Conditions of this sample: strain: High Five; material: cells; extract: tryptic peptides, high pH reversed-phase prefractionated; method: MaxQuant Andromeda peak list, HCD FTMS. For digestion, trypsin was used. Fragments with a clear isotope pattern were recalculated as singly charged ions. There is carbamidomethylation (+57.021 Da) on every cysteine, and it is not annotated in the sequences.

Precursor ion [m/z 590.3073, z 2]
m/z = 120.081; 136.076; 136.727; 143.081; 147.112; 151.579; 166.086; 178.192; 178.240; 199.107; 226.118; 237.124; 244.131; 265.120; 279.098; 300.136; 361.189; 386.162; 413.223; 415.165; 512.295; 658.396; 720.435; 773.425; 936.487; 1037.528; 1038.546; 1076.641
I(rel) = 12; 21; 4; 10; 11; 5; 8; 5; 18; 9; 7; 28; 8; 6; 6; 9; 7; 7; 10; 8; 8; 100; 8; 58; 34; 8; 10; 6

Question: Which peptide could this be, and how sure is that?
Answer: AATYDPMALVK - 0.99

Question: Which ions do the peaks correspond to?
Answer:
658.396	y6
773.425	y7
936.487	y8
237.124	int(TY-CO)
136.076	imm. Y
147.112	y1
413.223	int(PMAL)
143.081	b2
300.136	int(PMA)
415.165	int(DPMA)
1037.528	y9
244.131	b3
226.118	b3-H2O
279.098	int(YD)
265.120	int(TY)

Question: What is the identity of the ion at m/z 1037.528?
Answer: m/z 1037.528 is labelled y9, which refers to the last 9 residues (TYDPMALVK), charge 1+.